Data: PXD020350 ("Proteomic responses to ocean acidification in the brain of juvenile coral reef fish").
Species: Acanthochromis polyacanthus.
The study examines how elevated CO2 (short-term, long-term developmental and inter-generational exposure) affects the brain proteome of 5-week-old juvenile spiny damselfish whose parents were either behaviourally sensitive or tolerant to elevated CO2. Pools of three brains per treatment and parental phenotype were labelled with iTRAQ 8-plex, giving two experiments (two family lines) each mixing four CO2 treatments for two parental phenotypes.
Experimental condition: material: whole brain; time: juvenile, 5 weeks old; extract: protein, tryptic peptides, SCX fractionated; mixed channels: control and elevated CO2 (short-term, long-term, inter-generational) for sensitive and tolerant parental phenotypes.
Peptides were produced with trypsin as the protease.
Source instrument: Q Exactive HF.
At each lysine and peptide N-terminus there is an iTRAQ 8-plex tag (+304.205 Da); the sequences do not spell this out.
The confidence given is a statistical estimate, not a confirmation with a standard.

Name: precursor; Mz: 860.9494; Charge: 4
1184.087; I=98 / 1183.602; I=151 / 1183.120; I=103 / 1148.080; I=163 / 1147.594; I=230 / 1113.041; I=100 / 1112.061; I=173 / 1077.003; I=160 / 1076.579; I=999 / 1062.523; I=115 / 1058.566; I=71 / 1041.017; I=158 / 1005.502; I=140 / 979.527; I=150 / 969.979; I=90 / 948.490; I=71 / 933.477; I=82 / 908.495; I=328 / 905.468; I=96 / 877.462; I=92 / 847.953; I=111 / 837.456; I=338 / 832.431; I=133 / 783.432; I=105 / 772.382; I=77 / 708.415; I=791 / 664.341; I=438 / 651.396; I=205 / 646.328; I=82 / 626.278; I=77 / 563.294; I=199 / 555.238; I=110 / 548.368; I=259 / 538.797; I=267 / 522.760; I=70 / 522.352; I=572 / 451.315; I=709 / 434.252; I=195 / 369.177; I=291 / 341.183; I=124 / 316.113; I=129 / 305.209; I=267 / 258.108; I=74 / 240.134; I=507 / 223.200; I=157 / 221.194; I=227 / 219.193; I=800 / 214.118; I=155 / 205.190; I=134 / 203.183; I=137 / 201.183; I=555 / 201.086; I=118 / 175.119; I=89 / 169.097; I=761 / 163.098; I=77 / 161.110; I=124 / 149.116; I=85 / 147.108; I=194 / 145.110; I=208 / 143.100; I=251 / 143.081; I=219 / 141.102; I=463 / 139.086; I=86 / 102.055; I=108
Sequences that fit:
- EETPATEAKEDEAAAAAAPAAEGEAK: 0.99
Elemental formula: C125[13C]21H238N37[15N]3O54 | Calculated mass: 3439.7723 Da | Matched intensity: 68% | Backbone bonds with an ion: 21 of 25 | Organism: Acanthochromis polyacanthus | Precursor neutral mass: 3439.768 Da
Interpreted peaks:
451.315,y1
522.352,y2
651.396,y3
708.415,y4
837.456,y5
908.495,y6
979.527,y7
1076.579,y8
538.797,y8++
434.252,b1
563.294,b2
664.341,b3
832.431,b5
933.477,b6
1062.523,b7
783.432,b9++
847.953,b10++
905.468,b11++
969.979,b12++
1005.502,b13++
1041.017,b14++
1112.061,b16++
1058.566,y8-H2O
646.328,b3-H2O
1147.594,precursor+++
141.102,internal-PA-CO
143.081,internal-AA
169.097,internal-PA
201.086,internal-EA
214.118,internal-AAA
240.134,internal-AAP
258.108,internal-AEG
316.113,internal-DEA
369.177,internal-PAAE
555.238,internal-PAAEGE
102.055,imm. E
305.209,intact tag